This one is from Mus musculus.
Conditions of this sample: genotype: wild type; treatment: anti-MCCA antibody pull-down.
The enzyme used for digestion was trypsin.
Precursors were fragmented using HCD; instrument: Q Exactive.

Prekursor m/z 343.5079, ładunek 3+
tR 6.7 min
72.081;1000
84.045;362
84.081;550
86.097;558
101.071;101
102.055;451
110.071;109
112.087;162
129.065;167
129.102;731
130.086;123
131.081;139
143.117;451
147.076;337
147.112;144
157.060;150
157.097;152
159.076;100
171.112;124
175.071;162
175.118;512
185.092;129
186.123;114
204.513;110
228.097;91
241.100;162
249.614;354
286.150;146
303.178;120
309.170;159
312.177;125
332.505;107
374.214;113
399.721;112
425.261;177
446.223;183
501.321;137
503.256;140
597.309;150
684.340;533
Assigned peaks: immonium V = 72.08, immonium L/I = 86.10, immonium H = 110.07, immonium R-NH3 = 112.09, int. SA-CO = 131.08, int. AV-CO = 143.12, a2 = 147.08, b2-H2O = 157.06, int. SA = 159.08, int. AV = 171.11, b2 = 175.07, y1 = 175.12, b3-H2O = 228.10, y2 = 312.18, y3 = 425.26, y5 = 597.31, y6 = 684.34
Proposed peptide: SSAVSGN[Deamidated]LHR
Match probability: 98%
Not ruled out: -
Formula: C41H69N15O16; Monoisotopic mass: 1027.5047 Da; Matched intensity: 50%; Bond coverage: 6 of 9; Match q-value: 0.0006; Protein match: Plakophilin-2 (Pkp2, Q9CQ73); Species: Mus musculus; Precursor neutral mass: 1027.502 Da; Order taken from the database: A3-V4, G6-N7